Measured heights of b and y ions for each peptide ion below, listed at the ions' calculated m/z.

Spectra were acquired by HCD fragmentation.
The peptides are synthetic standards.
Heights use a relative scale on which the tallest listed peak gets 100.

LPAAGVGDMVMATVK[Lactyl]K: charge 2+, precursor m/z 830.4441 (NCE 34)
147.113 | 19.8% (y1)
211.144 | 62.5% (b2)
282.181 | 52.1% (b3)
347.229 | 100.0% (y2)
353.218 | 22.3% (b4)
410.240 | 20.2% (b5)
446.297 | 25.4% (y3)
509.308 | 10.7% (b6)
547.345 | 38.9% (y4)
618.382 | 36.7% (y5)
681.357 | 5.7% (b8)
749.423 | 41.0% (y6)
773.902 | 25.4% (y15²⁺)
812.397 | 9.1% (b9)
848.491 | 19.1% (y7)
911.466 | 19.0% (b10)
979.531 | 20.5% (y8)
1042.506 | 5.6% (b11)
1094.558 | 15.4% (y9)
1113.543 | 7.8% (b12)
1151.580 | 87.6% (y10)
1250.648 | 11.9% (y11)
1307.670 | 41.2% (y12)
1378.707 | 31.3% (y13)
1449.744 | 33.6% (y14)

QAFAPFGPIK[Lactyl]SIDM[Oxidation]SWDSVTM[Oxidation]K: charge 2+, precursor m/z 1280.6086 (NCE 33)
147.113 | 15.2% (y1)
200.103 | 44.8% (b2)
294.148 | 22.0% (y2)
347.171 | 100.0% (b3)
395.196 | 59.3% (y3)
418.208 | 20.8% (b4)
494.264 | 13.6% (y4)
581.296 | 32.3% (y5)
696.323 | 14.7% (y6)
882.403 | 13.6% (y7)
969.435 | 21.6% (y8)
1072.008 | 22.1% (y18²⁺)
1231.497 | 21.5% (y10)
1431.613 | 24.0% (y12)
1631.729 | 13.6% (y13)

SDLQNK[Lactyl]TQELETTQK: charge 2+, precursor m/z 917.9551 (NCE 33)
147.113 | 19.3% (y1)
203.066 | 18.2% (b2)
275.171 | 16.5% (y2)
316.150 | 38.9% (b3)
376.219 | 25.9% (y3)
444.209 | 24.9% (b4)
477.267 | 60.6% (y4)
558.252 | 19.5% (b5)
606.309 | 48.5% (y5)
639.333 | 6.4% (y10²⁺)
719.393 | 38.2% (y6)
758.368 | 22.1% (b6)
848.436 | 37.2% (y7)
976.495 | 31.5% (y8)
987.474 | 5.7% (b8)
1077.542 | 100.0% (y9)
1116.517 | 6.7% (b9)
1277.658 | 31.6% (y10)
1391.701 | 57.8% (y11)

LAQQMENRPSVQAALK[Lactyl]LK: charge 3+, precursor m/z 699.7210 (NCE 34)
147.113 | 77.2% (y1)
185.128 | 79.0% (b2)
260.197 | 71.3% (y2)
313.187 | 44.1% (b3)
441.246 | 10.3% (b4)
460.313 | 77.4% (y3)
573.397 | 30.5% (y4)
641.896 | 18.8% (y11²⁺)
644.434 | 35.0% (y5)
698.917 | 56.8% (y12²⁺)
715.471 | 45.2% (y6)
727.364 | 12.1% (b13²⁺)
763.438 | 70.2% (y13²⁺)
828.959 | 100.0% (y14²⁺)
843.530 | 19.8% (y7)
892.988 | 92.4% (y15²⁺)
957.017 | 40.6% (y16²⁺)
976.025 | 9.8% (b17²⁺)
992.536 | 39.5% (y17²⁺)
1126.683 | 34.3% (y10)
1453.722 | 12.0% (b13)

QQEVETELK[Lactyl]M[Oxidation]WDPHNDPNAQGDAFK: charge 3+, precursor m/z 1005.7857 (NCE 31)
147.113 | 53.1% (y1)
183.113 | 1.5% (y3²⁺)
257.124 | 32.7% (b2)
294.181 | 24.4% (y2)
333.166 | 1.2% (y6²⁺)
365.218 | 25.4% (y3)
386.167 | 25.9% (b3)
480.245 | 7.8% (y4)
537.267 | 14.3% (y5)
614.278 | 7.5% (b5)
657.297 | 33.4% (y12²⁺)
665.325 | 29.8% (y6)
705.823 | 100.0% (y13²⁺)
715.326 | 2.7% (b6)
763.337 | 33.5% (y14²⁺)
844.368 | 2.7% (b7)
850.405 | 5.8% (y8)
856.377 | 7.5% (y15²⁺)
929.894 | 30.4% (y16²⁺)
947.458 | 59.9% (y9)
957.452 | 12.8% (b8)
977.436 | 11.2% (b15²⁺)
1062.485 | 18.1% (y10)
1086.494 | 9.3% (y18²⁺)
1157.568 | 8.1% (b9)
1176.016 | 4.3% (b19²⁺)
1176.528 | 12.5% (y11)
1201.540 | 20.2% (y20²⁺)
1266.061 | 19.9% (y21²⁺)
1315.595 | 3.3% (y22²⁺)
1410.640 | 40.1% (y13)